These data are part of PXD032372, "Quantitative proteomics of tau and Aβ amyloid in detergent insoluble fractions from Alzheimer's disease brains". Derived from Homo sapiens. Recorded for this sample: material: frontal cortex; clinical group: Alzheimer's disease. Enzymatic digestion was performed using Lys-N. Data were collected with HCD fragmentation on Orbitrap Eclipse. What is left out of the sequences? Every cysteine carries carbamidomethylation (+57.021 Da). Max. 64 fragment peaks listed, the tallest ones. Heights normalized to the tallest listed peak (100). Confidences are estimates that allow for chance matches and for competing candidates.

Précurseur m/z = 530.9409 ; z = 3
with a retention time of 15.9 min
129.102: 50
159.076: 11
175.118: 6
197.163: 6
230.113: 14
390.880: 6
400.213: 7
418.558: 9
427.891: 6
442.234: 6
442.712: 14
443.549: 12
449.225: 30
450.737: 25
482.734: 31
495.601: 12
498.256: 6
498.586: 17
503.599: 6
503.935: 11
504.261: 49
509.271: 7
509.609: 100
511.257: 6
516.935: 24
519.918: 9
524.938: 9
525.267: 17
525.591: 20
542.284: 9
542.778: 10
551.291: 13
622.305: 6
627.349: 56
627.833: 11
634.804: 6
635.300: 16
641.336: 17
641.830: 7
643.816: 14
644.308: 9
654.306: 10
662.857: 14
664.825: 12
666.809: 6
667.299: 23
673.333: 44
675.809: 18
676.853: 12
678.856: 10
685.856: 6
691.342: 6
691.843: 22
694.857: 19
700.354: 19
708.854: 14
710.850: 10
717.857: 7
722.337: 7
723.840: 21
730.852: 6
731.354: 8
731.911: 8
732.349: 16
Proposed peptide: KLGGRDSRSGSPM[Oxidation]AR - 40%; another sequence or form - 60%
Observed mass: 1589.801 Da
Labelled peaks: 509.609: parent-CH4SO+++; 627.349: b6; 673.333: b13++; 482.734: y9++; 450.737: y9-CH4SO++; 525.267: parent-NH3+++; 708.854: b14++; 551.291: b11++; 664.825: b13-NH3++; 542.778: b11-NH3++; 524.938: parent-H2O+++; 542.284: b11-H2O++; 666.809: y13-NH3++; 175.118: y1